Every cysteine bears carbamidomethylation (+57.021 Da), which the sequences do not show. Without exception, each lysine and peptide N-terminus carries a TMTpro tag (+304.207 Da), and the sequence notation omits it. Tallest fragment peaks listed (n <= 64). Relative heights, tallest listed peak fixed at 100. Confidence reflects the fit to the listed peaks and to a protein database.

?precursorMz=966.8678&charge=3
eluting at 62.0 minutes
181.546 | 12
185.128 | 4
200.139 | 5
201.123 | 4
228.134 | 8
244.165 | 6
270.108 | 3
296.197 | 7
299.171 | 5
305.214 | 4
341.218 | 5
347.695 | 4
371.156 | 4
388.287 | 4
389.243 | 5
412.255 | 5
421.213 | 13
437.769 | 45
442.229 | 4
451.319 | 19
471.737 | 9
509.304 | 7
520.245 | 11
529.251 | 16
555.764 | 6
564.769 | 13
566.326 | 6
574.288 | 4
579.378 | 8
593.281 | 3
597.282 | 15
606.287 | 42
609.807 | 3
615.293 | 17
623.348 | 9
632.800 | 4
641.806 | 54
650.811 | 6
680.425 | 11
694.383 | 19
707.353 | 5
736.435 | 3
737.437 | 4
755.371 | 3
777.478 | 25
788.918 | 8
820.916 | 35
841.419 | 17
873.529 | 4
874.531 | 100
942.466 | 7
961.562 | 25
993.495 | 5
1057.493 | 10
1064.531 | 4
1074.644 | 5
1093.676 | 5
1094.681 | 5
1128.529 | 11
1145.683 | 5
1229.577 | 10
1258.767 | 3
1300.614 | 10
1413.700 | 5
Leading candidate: GFGGAM[Oxidation]TDATALNILALSPPTQK
Reliability: 99%
Could also be: -
Modifications: oxidation on M6; Chemical formula: C116[13C]14H214N28[15N]4O39S; Monoisotopic mass: 2897.5818 Da; Mass error: -0.1 ppm; Intensity explained: 55%; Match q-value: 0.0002; Measured neutral mass: 2897.582 Da; Order taken from the database: G1-F2, N13-I14
Fragment assignments: 451.32 = y1; 579.38 = y2; 680.43 = y3; 777.48 = y4; 389.24 = y4++; 874.53 = y5; 437.77 = y5++; 961.56 = y6; 1074.64 = y7; 1145.68 = y8; 1258.77 = y9; 509.30 = b2; 566.33 = b3; 623.35 = b4; 694.38 = b5; 841.42 = b6; 942.47 = b7; 1057.49 = b8; 1128.53 = b9; 1229.58 = b10; 1300.61 = b11; 1413.70 = b12; 993.50 = b8-CH4SO; 1064.53 = b9-CH4SO; 185.13 = int AL; 200.14 = int LN-CO; 201.12 = int LS; 228.13 = int LN; 299.17 = int ALN; 341.22 = int LNI; 412.26 = int ALNI; 305.21 = intact tag

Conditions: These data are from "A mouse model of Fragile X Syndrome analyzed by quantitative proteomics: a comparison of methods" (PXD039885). Sample source (organism): Mus musculus. Sample conditions: material: cerebellum; tmt mix: wild type and Fmr1 knockout. The proteins were cleaved with trypsin. Run on Orbitrap Eclipse, fragmented with HCD.